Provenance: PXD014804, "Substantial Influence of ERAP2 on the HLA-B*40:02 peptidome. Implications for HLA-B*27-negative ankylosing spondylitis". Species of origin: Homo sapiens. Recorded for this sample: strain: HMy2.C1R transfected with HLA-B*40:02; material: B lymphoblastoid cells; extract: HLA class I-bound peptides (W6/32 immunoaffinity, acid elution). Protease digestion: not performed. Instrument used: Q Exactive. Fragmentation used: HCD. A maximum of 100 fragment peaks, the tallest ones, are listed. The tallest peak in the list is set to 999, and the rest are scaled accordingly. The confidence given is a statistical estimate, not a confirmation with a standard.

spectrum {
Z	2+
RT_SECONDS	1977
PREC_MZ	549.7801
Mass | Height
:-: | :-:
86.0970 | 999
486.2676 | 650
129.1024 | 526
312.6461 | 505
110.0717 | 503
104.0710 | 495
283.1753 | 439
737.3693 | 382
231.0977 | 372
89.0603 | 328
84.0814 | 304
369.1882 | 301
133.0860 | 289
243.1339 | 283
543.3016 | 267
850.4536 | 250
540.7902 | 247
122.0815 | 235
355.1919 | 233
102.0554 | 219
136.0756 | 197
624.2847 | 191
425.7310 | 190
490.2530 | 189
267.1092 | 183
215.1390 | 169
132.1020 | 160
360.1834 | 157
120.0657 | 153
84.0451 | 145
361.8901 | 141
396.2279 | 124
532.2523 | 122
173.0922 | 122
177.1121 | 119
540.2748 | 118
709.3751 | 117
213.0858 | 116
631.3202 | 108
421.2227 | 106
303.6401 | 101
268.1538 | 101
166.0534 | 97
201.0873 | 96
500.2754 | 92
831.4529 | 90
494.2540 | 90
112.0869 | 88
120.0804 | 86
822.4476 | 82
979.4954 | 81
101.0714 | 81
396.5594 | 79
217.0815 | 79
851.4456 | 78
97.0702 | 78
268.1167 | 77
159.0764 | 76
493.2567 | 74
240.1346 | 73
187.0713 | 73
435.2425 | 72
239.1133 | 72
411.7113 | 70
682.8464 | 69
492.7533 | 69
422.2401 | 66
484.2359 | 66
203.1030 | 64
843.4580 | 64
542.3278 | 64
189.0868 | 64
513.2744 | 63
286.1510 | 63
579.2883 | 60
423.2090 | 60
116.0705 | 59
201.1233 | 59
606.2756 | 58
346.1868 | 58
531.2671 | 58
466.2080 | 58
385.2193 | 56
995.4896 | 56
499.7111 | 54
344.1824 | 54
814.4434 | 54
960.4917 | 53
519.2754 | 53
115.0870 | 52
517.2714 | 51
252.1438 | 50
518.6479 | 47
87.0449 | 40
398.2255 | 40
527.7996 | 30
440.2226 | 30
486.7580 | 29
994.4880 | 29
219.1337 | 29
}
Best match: REHNSILET
Estimated confidence: confident
Alternative assignments: none close
Modified residues: none; Chemical formula: C45H75N15O17; Theoretical neutral mass: 1097.5465 Da; Precursor mass error: -0.8 ppm; Share of listed intensity explained: 35%; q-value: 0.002; Protein match: Golgin subfamily A member 3 (GOLGA3, Q08378); Taxon: Homo sapiens; Neutral mass: 1097.546 Da
Marked peaks: 84.0451 immonium E-H2O | 86.0970 immonium L/I | 102.0554 y1-H2O | 110.0717 immonium H | 112.0869 immonium R-NH3 | 120.0657 y1 | 231.0977 y2-H2O | 286.1510 b2 | 303.6401 b5-H2O++ | 312.6461 b5++ | 344.1824 y3-H2O | 360.1834 b6-H2O++ | 369.1882 b6++ | 423.2090 b3 | 425.7310 b7++ | 490.2530 b8++ | 606.2756 b5-H2O | 624.2847 b5 | 709.3751 a6 | 737.3693 b6 | 850.4536 b7 | 979.4954 b8